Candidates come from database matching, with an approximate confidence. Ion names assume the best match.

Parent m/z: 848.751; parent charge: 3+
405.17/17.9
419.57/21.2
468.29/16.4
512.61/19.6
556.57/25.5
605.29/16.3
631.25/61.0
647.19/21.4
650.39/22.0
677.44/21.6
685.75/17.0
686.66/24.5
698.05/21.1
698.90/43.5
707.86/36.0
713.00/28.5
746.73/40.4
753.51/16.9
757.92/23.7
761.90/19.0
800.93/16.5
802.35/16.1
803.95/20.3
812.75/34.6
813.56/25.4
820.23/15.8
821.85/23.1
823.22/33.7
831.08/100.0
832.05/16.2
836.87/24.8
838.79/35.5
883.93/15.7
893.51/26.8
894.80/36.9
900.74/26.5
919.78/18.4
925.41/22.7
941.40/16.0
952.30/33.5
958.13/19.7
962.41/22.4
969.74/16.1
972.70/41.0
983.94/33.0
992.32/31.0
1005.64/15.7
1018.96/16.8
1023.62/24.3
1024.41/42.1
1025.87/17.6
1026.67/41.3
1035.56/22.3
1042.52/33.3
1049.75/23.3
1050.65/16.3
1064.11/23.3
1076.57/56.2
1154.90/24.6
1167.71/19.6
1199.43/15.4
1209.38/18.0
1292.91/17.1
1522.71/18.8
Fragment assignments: y6 = 650.39, y10 = 1023.62, y13++ = 698.05, y14 = 1522.71, y19++ = 1049.75, b8 = 893.51, b6 or b11-H2O++ = 631.25
ID: LAYVALDFEQELETANSSSSLEK
Est. probability: 90%
Modified residues: none; Chemical formula: C111H174N26O42; Calculated mass: 2543.2279 Da; Explained intensity: 12%; Cleavages seen: 6 of 22; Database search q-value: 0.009; Protein: Actin (KP509_11G073000, A0A8T2TSR8); Residues: 217-239; Organism: Ceratopteris richardii; Measured neutral mass: 2543.231 Da; Stretches of unproven order: L1-V4, A5-F8, E11-E13, T14-S17, S18-K23

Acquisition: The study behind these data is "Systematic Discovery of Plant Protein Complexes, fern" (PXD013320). Source organism: Ceratopteris richardii. Native protein complexes of fern (Ceratopteris richardii) frond extract were separated by size exclusion chromatography to profile co-fractionating proteins. Runs are consecutive fractions of a single separation, with no treatment comparison. Conditions of this sample: run type: fraction series; material: frond extract; extract: native extract, size exclusion chromatography. Digestion protease: trypsin. These spectra were measured on Orbitrap Fusion. Fragment masses are of low resolution, good to about 0.5 m/z.